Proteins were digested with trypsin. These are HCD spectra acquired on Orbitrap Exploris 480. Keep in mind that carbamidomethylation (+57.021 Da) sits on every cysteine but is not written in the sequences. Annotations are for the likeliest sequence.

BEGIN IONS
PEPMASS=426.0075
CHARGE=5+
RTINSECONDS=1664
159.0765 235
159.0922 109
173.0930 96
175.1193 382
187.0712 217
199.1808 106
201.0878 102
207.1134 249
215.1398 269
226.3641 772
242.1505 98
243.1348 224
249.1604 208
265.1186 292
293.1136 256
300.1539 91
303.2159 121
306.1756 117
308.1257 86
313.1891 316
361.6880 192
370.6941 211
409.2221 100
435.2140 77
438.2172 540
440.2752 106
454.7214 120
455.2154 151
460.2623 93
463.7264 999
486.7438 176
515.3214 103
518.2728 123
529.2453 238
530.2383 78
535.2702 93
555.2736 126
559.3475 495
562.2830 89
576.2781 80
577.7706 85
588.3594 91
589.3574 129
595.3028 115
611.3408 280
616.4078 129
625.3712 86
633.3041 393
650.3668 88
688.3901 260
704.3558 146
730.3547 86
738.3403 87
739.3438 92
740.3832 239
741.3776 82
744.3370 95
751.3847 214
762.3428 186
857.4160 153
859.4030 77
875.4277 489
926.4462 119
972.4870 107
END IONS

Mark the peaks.
159.0765	GE-28 internal
175.1193	y1
187.0712	GE internal
215.1398	a2
243.1348	b2
303.2159	y2
306.1756	y5^2
361.6880	y6-18^2
370.6941	y6^2
435.2140	y7^2
438.2172	b7^2
440.2752	y3
454.7214	y8-18^2
455.2154	y8-17^2
463.7264	y8^2
486.7438	b8^2
518.2728	DFRV internal
529.2453	y9^2
535.2702	b9^2
577.7706	y10^2
611.3408	y5
740.3832	y6
857.4160	b7-18
875.4277	b7
926.4462	y8
972.4870	b8

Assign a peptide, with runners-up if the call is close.
LEDFRVDPPMGEEGNHKR
How sure: high, 99%